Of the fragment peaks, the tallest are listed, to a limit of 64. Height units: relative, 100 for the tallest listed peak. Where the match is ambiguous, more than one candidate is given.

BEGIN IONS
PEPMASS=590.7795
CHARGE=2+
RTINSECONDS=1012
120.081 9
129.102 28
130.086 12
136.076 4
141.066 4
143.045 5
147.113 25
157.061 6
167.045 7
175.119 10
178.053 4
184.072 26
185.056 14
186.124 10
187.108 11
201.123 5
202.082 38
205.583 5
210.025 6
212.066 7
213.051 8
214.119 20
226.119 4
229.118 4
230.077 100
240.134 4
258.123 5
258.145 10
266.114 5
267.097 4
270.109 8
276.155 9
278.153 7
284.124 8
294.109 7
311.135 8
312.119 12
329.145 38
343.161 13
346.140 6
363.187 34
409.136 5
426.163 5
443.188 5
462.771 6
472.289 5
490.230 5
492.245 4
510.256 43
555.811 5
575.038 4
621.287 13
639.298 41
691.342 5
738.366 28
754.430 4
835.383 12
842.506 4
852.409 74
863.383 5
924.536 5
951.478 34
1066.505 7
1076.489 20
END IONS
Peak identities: y1 +K at 147.113, y2 +E at 276.155, y3 +S at 363.187, y4 +F at 510.256, y5 +E at 639.298, y6 +V at 738.366, y7 +N at 852.409, y8 +V at 951.478, y9 +D at 1066.505, b2 +ND at 230.077, b3 +V at 329.145, b4 +N at 443.188, y1-H2O at 129.102, y1-NH3 at 130.086, y2-H2O at 258.145, y4-H2O at 492.245, y5-H2O at 621.287, y7-NH3 at 835.383, b2-H2O at 212.066, b2-NH3 at 213.051, b3-H2O at 311.135, b3-NH3 at 312.119, b4-NH3 at 426.163, a2 at 202.082, int(VN-CO) at 186.124, int(VE-CO) at 201.123, int(VN) at 214.119, int(VE) at 229.118, int(NVE) at 343.161, int(NVEF) at 490.230, imm. F at 120.081
Peptide: NDVNVEFSEK
Match probability: 0.99
PTMs: none
Calculated monoisotopic mass: 1179.5408 Da
Share of listed intensity explained: 74%
Backbone bonds with an ion: 9 of 9
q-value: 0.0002
Protein match: Protein SGT1 homolog (SUGT1, Q9Y2Z0)
Protein positions: 195-204

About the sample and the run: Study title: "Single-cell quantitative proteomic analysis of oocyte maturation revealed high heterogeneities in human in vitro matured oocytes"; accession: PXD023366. The analysed material came from Homo sapiens. Recorded for this sample: material: oocyte (single cell); time: metaphase II; treatment: in vitro maturation. Digestion enzyme: trypsin. Measured on Q Exactive HF (HCD).